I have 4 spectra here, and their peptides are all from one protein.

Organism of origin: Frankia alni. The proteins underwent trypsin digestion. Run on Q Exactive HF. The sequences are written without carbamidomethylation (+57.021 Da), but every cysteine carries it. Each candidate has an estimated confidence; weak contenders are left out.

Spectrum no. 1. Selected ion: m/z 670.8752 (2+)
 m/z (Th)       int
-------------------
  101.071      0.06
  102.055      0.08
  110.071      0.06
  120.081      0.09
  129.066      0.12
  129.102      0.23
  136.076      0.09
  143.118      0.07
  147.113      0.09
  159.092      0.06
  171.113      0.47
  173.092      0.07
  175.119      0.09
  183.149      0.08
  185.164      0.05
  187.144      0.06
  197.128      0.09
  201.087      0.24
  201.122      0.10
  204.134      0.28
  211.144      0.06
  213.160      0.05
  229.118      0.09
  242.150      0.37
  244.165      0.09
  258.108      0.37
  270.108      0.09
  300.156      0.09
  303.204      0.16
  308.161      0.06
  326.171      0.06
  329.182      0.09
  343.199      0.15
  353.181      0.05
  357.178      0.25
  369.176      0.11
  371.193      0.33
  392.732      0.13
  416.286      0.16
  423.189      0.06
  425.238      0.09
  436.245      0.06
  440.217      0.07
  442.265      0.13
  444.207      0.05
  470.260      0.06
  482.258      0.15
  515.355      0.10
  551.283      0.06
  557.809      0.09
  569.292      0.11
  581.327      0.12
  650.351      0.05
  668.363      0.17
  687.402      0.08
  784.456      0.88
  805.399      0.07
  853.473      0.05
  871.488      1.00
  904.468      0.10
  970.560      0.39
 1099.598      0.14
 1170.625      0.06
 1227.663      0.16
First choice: IGAEVSPGDVLVGK (confident, 99%)
Assigned peaks: 147.113: y1 | 204.134: y2 | 303.204: y3 | 416.286: y4 | 515.355: y5 | 687.402: y7 | 784.456: y8 | 392.732: y8^2 | 871.488: y9 | 436.245: y9^2 | 970.560: y10 | 1099.598: y11 | 1170.625: y12 | 1227.663: y13 | 171.113: b2 | 242.150: b3 | 371.193: b4 | 470.260: b5 | 129.102: y1-H2O | 853.473: y9-H2O | 353.181: b4-H2O | 143.118: a2 | 343.199: a4 | 442.265: a5 | 101.071: internal GA-CO | 129.066: internal GA | 173.092: internal AE-CO | 185.164: internal VL-CO | 201.087: internal AE | 201.122: internal EV-CO | 213.160: internal VL | 229.118: internal EV | 258.108: internal GAE | 270.108: internal PGD | 300.156: internal AEV | 357.178: internal GAEV | 369.176: internal PGDV | 482.258: internal PGDVL | 581.327: internal PGDVLV | 102.055: imm. E

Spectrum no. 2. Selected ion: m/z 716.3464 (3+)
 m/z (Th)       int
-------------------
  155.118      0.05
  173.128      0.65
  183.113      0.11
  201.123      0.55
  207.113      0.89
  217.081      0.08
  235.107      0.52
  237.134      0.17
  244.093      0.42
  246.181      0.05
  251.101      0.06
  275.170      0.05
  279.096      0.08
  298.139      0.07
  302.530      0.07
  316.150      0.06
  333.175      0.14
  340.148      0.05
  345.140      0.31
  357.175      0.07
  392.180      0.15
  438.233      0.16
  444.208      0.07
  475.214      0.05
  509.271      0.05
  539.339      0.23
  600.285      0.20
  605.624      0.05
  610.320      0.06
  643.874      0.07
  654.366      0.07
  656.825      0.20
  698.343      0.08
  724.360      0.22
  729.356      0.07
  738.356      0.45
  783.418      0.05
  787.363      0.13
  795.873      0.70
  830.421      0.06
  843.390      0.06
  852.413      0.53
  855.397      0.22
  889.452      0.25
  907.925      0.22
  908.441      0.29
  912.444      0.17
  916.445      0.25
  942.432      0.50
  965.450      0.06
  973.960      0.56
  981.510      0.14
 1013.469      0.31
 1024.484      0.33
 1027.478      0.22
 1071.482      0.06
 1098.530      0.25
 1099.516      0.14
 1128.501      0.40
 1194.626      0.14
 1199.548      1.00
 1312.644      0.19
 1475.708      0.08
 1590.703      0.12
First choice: VTDQIDYLTADEEDRHVK (confident, 99%)
Assigned peaks: 246.181: y2 | 539.339: y4 | 654.366: y5 | 783.418: y6 | 912.444: y7 | 1027.478: y8 | 1199.548: y10 | 600.285: y10^2 | 1312.644: y11 | 656.825: y11^2 | 1475.708: y12 | 738.356: y12^2 | 795.873: y13^2 | 852.413: y14^2 | 916.445: y15^2 | 973.960: y16^2 | 1024.484: y17^2 | 201.123: b2 | 316.150: b3 | 444.208: b4 | 729.356: y12-H2O^2 | 787.363: y13-NH3^2 | 907.925: y15-NH3^2 | 965.450: y16-NH3^2 | 183.113: b2-H2O | 298.139: b3-H2O | 942.432: b16-H2O^2 | 173.128: a2 | 217.081: internal TD | 237.134: internal HV | 244.093: internal DQ | 251.101: internal DY-CO | 279.096: internal DY | 345.140: internal TDQ | 357.175: internal DQI | 392.180: internal IDY

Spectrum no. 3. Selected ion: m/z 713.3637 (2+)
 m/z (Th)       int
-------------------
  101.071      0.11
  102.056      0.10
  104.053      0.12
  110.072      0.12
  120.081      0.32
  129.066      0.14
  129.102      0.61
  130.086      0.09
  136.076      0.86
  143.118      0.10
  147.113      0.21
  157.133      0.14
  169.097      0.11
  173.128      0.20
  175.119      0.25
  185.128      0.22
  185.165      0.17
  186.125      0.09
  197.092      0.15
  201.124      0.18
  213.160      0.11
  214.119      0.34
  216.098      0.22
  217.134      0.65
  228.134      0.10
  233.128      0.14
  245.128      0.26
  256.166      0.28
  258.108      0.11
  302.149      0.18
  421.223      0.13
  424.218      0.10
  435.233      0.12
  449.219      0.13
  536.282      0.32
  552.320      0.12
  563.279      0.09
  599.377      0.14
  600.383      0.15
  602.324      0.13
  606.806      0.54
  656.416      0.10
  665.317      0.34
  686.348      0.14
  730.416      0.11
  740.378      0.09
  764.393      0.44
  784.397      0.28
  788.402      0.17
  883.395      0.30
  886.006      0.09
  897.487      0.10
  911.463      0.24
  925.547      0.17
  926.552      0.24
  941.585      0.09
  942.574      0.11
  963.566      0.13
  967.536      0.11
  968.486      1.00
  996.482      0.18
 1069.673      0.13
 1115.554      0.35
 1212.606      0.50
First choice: VNPFGFVETPYR (confident, 99%)
Assigned peaks: 175.119: y1 | 435.233: y3 | 536.282: y4 | 764.393: y6 | 911.463: y7 | 968.486: y8 | 1115.554: y9 | 1212.606: y10 | 606.806: y10^2 | 214.119: b2 | 197.092: b2-NH3 | 186.125: a2 | 217.134: internal PF-CO | 245.128: internal PF | 302.149: internal PFG | 449.219: internal PFGF | 102.056: imm. E | 120.081: imm. F | 136.076: imm. Y

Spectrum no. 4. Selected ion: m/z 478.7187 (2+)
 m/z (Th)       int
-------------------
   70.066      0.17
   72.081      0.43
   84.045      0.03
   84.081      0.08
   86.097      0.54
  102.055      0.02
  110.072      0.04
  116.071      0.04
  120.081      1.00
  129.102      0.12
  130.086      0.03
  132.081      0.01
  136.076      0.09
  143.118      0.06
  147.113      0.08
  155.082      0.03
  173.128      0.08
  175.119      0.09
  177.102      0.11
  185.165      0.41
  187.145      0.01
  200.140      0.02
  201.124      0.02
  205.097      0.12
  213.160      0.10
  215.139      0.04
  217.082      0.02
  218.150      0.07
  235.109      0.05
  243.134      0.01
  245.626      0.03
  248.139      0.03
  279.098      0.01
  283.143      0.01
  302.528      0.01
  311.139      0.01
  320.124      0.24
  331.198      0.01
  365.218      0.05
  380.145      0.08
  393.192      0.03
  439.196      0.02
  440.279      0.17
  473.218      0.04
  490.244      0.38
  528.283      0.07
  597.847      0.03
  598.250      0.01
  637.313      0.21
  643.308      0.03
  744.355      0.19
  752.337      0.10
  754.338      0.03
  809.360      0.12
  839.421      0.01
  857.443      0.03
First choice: FGDFPSMR (confident, 99%)
Assigned peaks: 175.119: y1 | 393.192: y3 | 490.244: y4 | 245.626: y4^2 | 637.313: y5 | 752.337: y6 | 809.360: y7 | 205.097: b2 | 320.124: b3 | 473.218: y4-NH3 | 177.102: a2 | 70.066: imm. P | 120.081: imm. F

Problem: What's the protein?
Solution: DNA-directed RNA polymerase subunit beta (rpoB, Q0RRT0).

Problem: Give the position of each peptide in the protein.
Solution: FGDFPSMR (228-235), VNPFGFVETPYR (472-483), VTDQIDYLTADEEDRHVK (490-507), IGAEVSPGDVLVGK (758-771).

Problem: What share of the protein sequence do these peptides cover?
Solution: The peptides cover 52 of the 1141 residues, i.e. 5%.